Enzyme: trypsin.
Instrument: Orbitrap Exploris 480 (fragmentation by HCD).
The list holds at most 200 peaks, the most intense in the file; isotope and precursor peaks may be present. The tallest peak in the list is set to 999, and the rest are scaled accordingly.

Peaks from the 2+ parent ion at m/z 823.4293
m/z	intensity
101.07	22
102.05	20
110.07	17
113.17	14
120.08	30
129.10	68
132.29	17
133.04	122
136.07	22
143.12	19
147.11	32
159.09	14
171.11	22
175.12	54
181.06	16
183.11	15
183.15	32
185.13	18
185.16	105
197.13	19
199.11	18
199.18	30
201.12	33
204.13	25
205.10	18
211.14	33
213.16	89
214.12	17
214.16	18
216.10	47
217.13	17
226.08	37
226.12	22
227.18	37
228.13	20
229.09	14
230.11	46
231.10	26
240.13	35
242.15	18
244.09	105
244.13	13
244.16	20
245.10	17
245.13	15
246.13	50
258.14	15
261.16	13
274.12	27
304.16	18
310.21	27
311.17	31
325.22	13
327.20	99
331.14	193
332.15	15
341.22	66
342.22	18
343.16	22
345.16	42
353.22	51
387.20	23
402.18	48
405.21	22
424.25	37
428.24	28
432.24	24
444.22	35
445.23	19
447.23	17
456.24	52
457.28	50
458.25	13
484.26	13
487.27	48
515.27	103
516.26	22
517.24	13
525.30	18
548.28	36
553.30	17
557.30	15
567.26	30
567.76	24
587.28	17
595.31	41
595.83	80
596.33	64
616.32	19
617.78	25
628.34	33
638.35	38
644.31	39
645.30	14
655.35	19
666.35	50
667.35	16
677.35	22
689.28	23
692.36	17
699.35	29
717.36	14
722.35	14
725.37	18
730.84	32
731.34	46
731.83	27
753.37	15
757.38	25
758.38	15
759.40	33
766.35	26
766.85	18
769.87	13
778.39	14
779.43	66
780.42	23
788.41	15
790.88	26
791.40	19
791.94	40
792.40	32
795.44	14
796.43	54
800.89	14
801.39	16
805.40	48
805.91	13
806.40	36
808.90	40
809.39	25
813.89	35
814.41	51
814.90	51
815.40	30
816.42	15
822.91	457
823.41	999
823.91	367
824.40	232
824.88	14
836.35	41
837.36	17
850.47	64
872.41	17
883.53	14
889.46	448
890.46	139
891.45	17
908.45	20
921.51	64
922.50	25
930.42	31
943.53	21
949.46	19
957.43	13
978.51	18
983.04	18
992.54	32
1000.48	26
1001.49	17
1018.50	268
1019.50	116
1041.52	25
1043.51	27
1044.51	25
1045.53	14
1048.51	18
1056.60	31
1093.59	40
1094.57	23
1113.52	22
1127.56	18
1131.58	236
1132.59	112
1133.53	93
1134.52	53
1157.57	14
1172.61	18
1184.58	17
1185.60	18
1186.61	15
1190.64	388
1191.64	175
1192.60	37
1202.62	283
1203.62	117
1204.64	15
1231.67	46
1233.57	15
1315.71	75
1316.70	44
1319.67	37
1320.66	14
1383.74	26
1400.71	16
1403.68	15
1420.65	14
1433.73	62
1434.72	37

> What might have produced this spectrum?
* GLC[Carbamidomethyl]IAIEPMITQGSR: 0.90

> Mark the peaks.
101.07  imm Q
102.05  imm E
133.04  imm C(cam)
143.12  a2
171.11  b2
175.12  y1
245.13  y2-NH3
331.14  b3
332.15  b3 isotope
345.16  int. C[Carbamidomethyl]IA
444.22  b4
445.23  y8 2+
447.23  y4
487.27  a5
515.27  b5
548.28  y5
557.30  y10-H2O 2+
628.34  b6
757.38  b7
758.38  b7 isotope
792.40  y7
814.41  prec-H2O 2+
814.90  prec-NH3 2+
815.40  prec-NH3 2+ isotope
872.41  y8-NH3
889.46  y8
890.46  y8 isotope
891.45  y8 2nd isotope
1000.48  y9-H2O
1001.49  y9-H2O isotope
1018.50  y9
1019.50  y9 isotope
1131.58  y10
1132.59  y10 isotope
1185.60  y11-NH3
1186.61  y11-NH3 isotope
1202.62  y11
1203.62  y11 isotope
1315.71  y12
1316.70  y12 isotope
Looks chimeric with: IVNEPTAAALAYGLDK [z=2] - y1 147.11, b2 213.16, b3 327.20, y4 432.24, b4 456.24, y5 595.31, y6 666.35, y7 779.43, y8 850.47, y9 921.51, y10 992.54, y11 1093.59, y12 1190.64, y14 1433.73